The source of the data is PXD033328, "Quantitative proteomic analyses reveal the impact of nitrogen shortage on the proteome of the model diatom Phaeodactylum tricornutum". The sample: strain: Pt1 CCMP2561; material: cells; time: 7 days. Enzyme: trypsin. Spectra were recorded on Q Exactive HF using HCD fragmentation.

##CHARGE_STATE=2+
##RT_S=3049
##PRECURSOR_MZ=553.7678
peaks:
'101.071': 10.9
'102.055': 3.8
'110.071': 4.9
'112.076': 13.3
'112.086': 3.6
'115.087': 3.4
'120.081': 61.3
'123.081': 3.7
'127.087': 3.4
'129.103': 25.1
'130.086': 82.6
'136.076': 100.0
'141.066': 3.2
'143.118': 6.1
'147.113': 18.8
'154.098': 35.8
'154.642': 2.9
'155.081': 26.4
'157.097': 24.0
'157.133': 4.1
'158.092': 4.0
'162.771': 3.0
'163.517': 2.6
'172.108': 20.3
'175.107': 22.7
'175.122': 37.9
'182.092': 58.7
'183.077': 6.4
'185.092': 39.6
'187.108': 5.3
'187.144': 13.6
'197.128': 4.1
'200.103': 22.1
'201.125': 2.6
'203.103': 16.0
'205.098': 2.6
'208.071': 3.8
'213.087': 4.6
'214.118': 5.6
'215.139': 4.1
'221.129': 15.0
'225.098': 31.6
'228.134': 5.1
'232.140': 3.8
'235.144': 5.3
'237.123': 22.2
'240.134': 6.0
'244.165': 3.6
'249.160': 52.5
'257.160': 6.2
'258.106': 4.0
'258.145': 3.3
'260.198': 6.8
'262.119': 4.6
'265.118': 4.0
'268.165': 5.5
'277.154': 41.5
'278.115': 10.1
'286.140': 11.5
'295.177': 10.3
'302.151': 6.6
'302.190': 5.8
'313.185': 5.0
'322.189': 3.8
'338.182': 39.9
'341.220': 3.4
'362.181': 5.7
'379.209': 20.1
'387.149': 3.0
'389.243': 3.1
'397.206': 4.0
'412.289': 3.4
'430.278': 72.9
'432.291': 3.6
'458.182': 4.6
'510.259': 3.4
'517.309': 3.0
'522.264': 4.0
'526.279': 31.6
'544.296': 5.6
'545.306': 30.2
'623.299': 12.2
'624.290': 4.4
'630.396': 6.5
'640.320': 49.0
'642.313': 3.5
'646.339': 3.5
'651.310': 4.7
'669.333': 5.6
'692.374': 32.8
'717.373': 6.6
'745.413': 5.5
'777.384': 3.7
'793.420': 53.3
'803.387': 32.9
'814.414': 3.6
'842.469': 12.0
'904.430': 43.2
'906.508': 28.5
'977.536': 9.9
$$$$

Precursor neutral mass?
Taking the proton mass 1.00728 off the m/z and then multiplying by 2 gives 1105.521 Da.

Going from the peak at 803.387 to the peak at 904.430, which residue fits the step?
gap=101.043; residue=threonine (T); residue mass=101.048

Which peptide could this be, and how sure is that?
TTTYNFGFR
Reliability: 99%

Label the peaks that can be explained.
136.076	Imm-Y
120.081	Imm-F
640.320	y5
904.430	y7
185.092	b2-H2O
175.122	y1
803.387	y6
526.279	y4
175.107	a2
379.209	y3
203.103	b2
623.299	y5-NH3
286.140	b3-H2O
362.181	y3-NH3
158.092	y1-NH3
322.189	y2
112.086	Imm-R-NH3
Apparently also in the isolation window: SHLPSFM[Oxidation]EAQEELK [z=3] - y1 147.113, b2 225.098, y2 260.198, b3 338.182, y3 389.243, b5 522.264, y5 646.339, b6 669.333